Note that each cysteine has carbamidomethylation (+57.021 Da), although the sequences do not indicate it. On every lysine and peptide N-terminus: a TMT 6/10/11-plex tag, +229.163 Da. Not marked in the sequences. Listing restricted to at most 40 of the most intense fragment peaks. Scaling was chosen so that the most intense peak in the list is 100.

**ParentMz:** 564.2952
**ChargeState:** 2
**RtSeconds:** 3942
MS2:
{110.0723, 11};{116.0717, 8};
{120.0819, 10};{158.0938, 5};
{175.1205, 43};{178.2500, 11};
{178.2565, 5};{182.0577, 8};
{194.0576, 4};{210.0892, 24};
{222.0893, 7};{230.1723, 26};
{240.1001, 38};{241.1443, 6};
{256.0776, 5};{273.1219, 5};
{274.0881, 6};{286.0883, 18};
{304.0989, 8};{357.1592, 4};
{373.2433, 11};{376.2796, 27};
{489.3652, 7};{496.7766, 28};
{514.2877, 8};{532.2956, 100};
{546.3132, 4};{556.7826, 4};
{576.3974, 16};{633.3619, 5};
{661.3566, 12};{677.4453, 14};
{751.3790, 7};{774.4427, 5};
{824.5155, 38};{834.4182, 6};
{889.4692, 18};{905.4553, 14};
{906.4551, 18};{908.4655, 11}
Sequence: M[Oxidation]NSFLDR (confidence 0.90)
Theoretical neutral mass: 1126.5644 Da
Precursor mass error: +10.2 ppm
Matched intensity: 33%
Cleavages seen: 2 of 6
Protein's organism: Desulfitobacterium hafniense
Precursor neutral mass: 1126.576 Da
Residues whose order the peaks leave open: N2-D6
Labelled peaks:
imm F: 120.0819
y1-NH3: 158.0938
y1: 175.1205
tag ion: 230.1723
y2-NH3: 273.1219
y4-H2O: 532.2956
y6: 751.3790

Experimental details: The material is from Desulfitobacterium hafniense DCB-2. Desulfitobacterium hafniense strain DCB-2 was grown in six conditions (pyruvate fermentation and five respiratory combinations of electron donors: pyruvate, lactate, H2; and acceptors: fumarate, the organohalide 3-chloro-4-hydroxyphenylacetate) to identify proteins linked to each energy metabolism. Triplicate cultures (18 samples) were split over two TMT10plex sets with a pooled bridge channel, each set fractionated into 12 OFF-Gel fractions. Conditions of this sample: strain: DCB-2; material: cells; extract: OFF-Gel peptide fraction; fraction: 08. Digestion: trypsin. Fragment spectra were generated by HCD and measured on Orbitrap Fusion Lumos.